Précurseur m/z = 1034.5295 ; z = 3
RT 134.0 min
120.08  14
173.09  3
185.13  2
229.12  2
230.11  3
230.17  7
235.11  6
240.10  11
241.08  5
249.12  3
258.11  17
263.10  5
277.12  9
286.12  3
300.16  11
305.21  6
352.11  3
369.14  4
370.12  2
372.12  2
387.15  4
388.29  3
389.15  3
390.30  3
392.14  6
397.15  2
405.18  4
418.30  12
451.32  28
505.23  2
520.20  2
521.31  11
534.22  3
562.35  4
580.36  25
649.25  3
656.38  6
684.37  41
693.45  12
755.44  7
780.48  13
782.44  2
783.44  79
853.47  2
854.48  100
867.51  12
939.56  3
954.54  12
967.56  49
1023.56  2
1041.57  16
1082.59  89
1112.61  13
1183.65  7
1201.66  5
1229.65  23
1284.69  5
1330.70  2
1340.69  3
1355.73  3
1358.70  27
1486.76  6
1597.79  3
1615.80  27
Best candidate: [TMTpro]-LCYVALDFEQEMATAASSSSLEK[TMTpro]
Confidence: 0.99
Modifications: a TMTpro tag on the N-terminus and a TMTpro tag on K23 | Elemental formula: C123[13C]14H219N27[15N]4O45S2 | Error: +2.3 ppm | Intensity explained: 96% | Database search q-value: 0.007 | Order not shown by the fragments: none
Marked peaks: 120.08 -> immonium F, 173.09 -> int(AT), 185.13 -> int(AL), 229.12 -> int(LD), 230.11 -> int(AAS), 235.11 -> int(DF-CO), 240.10 -> int(EQ-H2O), 249.12 -> int(FE-CO), 258.11 -> int(EQ), 263.10 -> int(DF), 277.12 -> int(FE), 300.16 -> int(ALD), 305.21 -> cleaved tag, 369.14 -> int(EQE-H2O), 387.15 -> int(EQE), 389.15 -> int(QEM), 390.30 -> a1+, 392.14 -> int(DFE), 405.18 -> int(FEQ), 418.30 -> b1+, 451.32 -> y1+, 505.23 -> int(LDFE), 520.20 -> int(DFEQ), 521.31 -> b2+, 534.22 -> int(FEQE), 562.35 -> y2-H2O+, 580.36 -> y2+, 656.38 -> a3+, 684.37 -> b3+, 693.45 -> y3+, 755.44 -> a4+, 780.48 -> y4+, 783.44 -> b4+, 854.48 -> b5+, 867.51 -> y5+, 939.56 -> a6+, 954.54 -> y6+, 967.56 -> b6+, 1023.56 -> y7-H2O+, 1041.57 -> y7+, 1082.59 -> b7+, 1112.61 -> y8+, 1183.65 -> y9+, 1201.66 -> a8+, 1229.65 -> b8+, 1284.69 -> y10+, 1330.70 -> a9+, 1340.69 -> b9-H2O+, 1355.73 -> y11+, 1358.70 -> b9+, 1486.76 -> b10+, 1597.79 -> b11-H2O+, 1615.80 -> b11+

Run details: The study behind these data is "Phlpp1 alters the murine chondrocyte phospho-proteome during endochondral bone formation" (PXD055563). Derived from Mus musculus. Sample details: material: chondrocytes; extract: total protein (unenriched); fraction: 03. The protease used was trypsin. What were the spectra measured on? Orbitrap Fusion Lumos.